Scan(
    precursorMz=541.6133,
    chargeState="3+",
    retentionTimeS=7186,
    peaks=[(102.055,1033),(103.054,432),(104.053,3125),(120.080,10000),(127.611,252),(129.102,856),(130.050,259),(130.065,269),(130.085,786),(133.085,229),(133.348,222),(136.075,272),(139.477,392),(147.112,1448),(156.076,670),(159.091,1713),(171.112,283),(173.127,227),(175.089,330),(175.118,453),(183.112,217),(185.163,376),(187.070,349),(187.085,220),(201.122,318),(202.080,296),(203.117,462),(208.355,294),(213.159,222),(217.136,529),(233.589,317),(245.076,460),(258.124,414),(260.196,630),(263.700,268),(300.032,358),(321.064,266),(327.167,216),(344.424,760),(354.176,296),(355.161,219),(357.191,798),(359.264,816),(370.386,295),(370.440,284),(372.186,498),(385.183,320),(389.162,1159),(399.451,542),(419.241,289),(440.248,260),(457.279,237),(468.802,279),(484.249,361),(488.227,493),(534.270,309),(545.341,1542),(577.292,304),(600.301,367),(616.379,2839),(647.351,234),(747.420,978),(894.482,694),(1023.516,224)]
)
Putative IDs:
1) IGNSLDEFMAWVLK (confidence 0.99)
Explained intensity: 74%
Bonds covered: 10 of 13
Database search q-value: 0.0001
Precursor neutral mass: 1621.818 Da
Residues whose order the peaks leave open: I1-G2, N3-S4, L5-D6
Ion assignments: 147.11 -> y1, 260.20 -> y2, 359.26 -> y3, 545.34 -> y4, 616.38 -> y5, 747.42 -> y6, 894.48 -> y7, 171.11 -> b2, 372.19 -> b4, 600.30 -> b6, 129.10 -> y1-H2O, 130.09 -> y1-NH3, 354.18 -> b4-H2O, 355.16 -> b4-NH3, 173.13 -> int SL-CO, 183.11 -> int SL-H2O, 185.16 -> int VL-CO, 201.12 -> int SL, 202.08 -> int NS, 213.16 -> int VL, 245.08 -> int DE, 258.12 -> int AW, 357.19 -> int AWV, 389.16 -> int MAW, 488.23 -> int MAWV, 102.06 -> imm(E), 104.05 -> imm(M), 120.08 -> imm(F), 159.09 -> imm(W)

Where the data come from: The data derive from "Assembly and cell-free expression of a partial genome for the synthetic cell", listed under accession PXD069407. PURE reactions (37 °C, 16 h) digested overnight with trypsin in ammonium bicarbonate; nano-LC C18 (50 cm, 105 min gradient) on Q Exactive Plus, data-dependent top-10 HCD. Experimental condition: material: cell-free expression reaction (PURE system); time: 16 h at 37 °C; extract: tryptic digest. For digestion, trypsin was used.